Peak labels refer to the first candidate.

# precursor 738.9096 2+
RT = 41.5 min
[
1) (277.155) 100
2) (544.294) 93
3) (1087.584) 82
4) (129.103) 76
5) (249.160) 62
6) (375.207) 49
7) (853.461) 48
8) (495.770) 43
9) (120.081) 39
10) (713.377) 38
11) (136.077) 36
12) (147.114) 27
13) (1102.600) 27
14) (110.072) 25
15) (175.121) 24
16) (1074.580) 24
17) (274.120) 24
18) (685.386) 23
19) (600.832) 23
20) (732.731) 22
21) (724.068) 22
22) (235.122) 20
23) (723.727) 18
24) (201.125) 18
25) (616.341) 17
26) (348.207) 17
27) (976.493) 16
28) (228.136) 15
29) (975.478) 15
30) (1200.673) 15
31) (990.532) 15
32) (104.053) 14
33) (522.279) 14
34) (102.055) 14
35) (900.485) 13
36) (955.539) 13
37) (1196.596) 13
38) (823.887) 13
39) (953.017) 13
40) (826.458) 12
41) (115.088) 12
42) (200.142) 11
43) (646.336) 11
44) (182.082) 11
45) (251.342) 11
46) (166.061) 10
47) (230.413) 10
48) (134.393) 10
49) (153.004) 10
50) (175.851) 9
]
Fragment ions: b2 at 277.155; y9^2 at 544.294; y9 at 1087.584; y1-18 at 129.103; a2 at 249.160; y3 at 375.207; y7 at 853.461; y8^2 at 495.770; Imm-F at 120.081; internal PHLFAF at 713.377; Imm-Y at 136.077; y1 at 147.114; b9 at 1102.600; Imm-H at 110.072; y10^2 at 600.832; internal PH at 235.122; internal LPH at 348.207; y10 at 1200.673; y8 at 990.532; Imm-M at 104.053; y4 at 522.279; b8 at 955.539
ID: IYLPHLFAFPMK
ID confidence: 0.99
Competing matches: none in contention
Cleavages seen: 7 of 11
Precursor neutral mass: 1475.805 Da
Termini: one end was not made by the enzyme
Order not shown by the fragments: I1-Y2, L6-A8, P10-M11

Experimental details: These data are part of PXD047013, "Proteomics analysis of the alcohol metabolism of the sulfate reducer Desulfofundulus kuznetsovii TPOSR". Organism: Desulfofundulus sp. TPOSR. Sample conditions: strain: TPOSR (DSM 110707); genome: GCF_011393055.1; material: cells; treatment: lactate (20 mM) as electron donor; time: mid-exponential phase. Digestion enzyme: trypsin. Fragment spectra were generated by HCD and measured on Orbitrap Exploris 480.